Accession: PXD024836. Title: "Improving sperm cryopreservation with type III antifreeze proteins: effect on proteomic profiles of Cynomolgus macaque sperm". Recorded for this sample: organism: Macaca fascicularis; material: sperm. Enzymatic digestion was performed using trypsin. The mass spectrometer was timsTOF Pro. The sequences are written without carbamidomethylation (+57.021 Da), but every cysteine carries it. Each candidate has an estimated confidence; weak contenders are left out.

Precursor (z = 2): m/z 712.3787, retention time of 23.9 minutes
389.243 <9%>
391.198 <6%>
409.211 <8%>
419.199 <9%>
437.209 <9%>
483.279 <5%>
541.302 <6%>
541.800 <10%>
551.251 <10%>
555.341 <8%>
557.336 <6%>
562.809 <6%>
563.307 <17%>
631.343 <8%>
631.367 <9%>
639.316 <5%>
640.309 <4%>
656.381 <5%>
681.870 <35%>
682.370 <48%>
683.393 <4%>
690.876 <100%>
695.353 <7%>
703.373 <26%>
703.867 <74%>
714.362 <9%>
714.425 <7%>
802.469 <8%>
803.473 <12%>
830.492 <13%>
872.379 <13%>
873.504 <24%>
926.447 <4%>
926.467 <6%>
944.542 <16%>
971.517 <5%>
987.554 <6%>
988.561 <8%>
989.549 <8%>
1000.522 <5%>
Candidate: EGLHNAK(+43.01)EILTR
Posterior probability: 0.40
Lower-ranked matches: -
Assigned peaks: 703.87 parent-NH3++, 703.37 parent-H2O++, 873.50 y7, 551.25 b5, 437.21 b4, 389.24 y3, 631.37 y5, 419.20 b4-H2O, 802.47 y6, 409.21 a4, 562.81 y9++, 987.55 y8